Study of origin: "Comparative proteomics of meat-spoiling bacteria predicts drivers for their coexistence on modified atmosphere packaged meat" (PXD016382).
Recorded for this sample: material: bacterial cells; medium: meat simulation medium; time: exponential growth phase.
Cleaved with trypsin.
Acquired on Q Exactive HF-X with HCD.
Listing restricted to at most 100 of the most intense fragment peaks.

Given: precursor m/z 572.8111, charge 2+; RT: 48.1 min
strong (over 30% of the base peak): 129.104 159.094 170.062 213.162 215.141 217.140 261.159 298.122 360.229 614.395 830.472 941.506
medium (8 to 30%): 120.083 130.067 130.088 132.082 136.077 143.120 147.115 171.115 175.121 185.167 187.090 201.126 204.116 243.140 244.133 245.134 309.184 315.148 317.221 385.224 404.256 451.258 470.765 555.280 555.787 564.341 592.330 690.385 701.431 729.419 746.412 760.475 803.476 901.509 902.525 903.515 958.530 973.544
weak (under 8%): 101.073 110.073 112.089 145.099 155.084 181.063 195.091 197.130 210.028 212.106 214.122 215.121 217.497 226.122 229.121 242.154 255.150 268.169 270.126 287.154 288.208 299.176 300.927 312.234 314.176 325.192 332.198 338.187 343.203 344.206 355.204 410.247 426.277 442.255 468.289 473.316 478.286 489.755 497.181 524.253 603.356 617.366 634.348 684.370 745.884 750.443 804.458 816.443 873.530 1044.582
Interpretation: WQTDPLSGIK, probability 99%
Calculated monoisotopic mass: 1143.5924 Da
Precursor error: +13.3 ppm
Share of listed intensity explained: 32%
Measured neutral mass: 1143.608 Da
Residues whose order the peaks leave open: P5-L6, G8-I9
Peak assignments: 147.115 -> y1 +K, 317.221 -> y3 +GI, 404.256 -> y4 +S, 614.395 -> y6 +PL, 729.419 -> y7 +D, 830.472 -> y8 +T, 958.530 -> y9 +Q, 315.148 -> b2 +WQ, 129.104 -> y1-H2O, 130.088 -> y1-NH3, 941.506 -> y9-NH3, 470.765 -> y9-H2O++, 298.122 -> b2-NH3, 287.154 -> a2, 355.204 -> internal PLSG, 468.289 -> internal PLSGI, 101.073 -> imm. Q, 159.094 -> imm. W